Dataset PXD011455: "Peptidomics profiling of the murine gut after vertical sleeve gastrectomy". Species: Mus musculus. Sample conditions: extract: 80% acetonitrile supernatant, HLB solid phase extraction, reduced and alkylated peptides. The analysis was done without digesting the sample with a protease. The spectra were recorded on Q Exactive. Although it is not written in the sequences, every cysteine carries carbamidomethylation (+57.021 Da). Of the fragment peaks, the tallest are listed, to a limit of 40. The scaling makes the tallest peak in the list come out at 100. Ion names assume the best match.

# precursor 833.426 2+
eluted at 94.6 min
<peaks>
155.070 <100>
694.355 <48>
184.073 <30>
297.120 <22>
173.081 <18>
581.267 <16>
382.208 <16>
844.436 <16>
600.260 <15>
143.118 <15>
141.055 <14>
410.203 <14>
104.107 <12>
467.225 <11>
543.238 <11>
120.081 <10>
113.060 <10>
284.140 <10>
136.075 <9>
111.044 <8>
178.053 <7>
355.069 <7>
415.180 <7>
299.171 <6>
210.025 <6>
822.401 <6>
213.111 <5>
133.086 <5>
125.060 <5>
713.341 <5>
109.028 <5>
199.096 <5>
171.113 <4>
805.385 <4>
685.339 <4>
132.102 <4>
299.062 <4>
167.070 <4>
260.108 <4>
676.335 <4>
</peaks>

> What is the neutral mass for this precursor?
First m/z − 1.00728, then × 2: 1664.837 Da.

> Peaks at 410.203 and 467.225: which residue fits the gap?
The difference is 57.022, which corresponds to glycine (G), residue mass 57.021.

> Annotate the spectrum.
132.102 y1 | 297.120 b3 | 299.171 internal QGL | 382.208 a4 | 410.203 b4 | 415.180 internal PWM | 467.225 b5 | 543.238 internal QPWM | 581.267 b6 | 600.260 internal PWMQG | 676.335 b7-H2O | 694.355 b7 | 713.341 internal PWMQGL | 805.385 b8-NH3 | 822.401 b8 | 844.436 y7

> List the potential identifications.
(-17.03)-QQGLGNLQPWMQGLI (prob. 0.99)

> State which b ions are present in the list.
b3, b4, b5, b6, b7 and b8.

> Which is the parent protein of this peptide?
PDZK1-interacting protein 1 (Pdzk1ip1, Q9CQH0), residues 21 to 35.